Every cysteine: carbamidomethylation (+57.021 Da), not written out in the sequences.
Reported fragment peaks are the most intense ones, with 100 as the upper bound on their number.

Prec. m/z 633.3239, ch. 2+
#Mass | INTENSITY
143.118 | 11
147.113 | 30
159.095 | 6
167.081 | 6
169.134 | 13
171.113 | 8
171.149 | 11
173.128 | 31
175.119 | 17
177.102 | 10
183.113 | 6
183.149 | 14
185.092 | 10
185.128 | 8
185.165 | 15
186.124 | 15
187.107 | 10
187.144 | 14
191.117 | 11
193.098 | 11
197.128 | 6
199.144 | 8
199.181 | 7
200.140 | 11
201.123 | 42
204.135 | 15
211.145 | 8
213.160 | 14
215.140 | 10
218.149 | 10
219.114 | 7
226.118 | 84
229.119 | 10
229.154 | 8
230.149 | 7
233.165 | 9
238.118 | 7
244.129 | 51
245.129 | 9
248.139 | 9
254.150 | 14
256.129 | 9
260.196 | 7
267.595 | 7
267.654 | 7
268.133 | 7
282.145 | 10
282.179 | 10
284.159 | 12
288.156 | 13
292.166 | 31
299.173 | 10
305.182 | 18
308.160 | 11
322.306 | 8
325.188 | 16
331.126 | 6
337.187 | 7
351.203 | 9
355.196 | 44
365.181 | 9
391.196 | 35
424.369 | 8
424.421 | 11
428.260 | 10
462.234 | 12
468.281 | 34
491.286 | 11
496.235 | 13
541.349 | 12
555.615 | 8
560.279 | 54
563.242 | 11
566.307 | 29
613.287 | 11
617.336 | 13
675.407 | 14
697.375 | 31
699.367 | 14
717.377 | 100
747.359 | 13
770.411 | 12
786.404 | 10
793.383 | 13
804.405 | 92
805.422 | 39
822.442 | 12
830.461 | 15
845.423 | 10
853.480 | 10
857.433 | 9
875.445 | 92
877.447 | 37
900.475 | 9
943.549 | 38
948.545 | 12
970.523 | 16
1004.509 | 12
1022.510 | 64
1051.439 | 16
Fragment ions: y7+ = 717.377, y9+ = 875.445, y8+ = 804.405, b2-H2O+ = 226.118, y10+ = 1022.510, b2+ = 244.129, b3+ = 391.196, y1+ = 147.113, y3+ = 305.182, y2+ = 204.135, y2-H2O+ = 186.124, y7-H2O+ = 699.367, y3-NH3+ = 288.156, b4+ = 462.234, y10-H2O+ = 1004.509, y5+ = 491.286, y8-H2O+ = 786.404, y2-NH3+ = 187.107, y9-H2O+ = 857.433, int ASP = 256.129, int ASP-H2O = 238.118
ID: [Carbamyl]-SIFASPESVTGK - confident
Calculated mass: 1264.6299 Da
Intensity explained: 39%
Bond coverage: 8 of 11
Protein: Survival of motor neuron-related-splicing factor 30 (SMNDC1, O75940)
Observed mass: 1264.633 Da

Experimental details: Source species: Homo sapiens. Sample conditions: strain: NB4; material: cells; medium: RPMI-1640; method: label-free nanoLC-MS/MS, Q Exactive, Top10 HCD. Digestion was done with trypsin. Peptide fragmentation: HCD.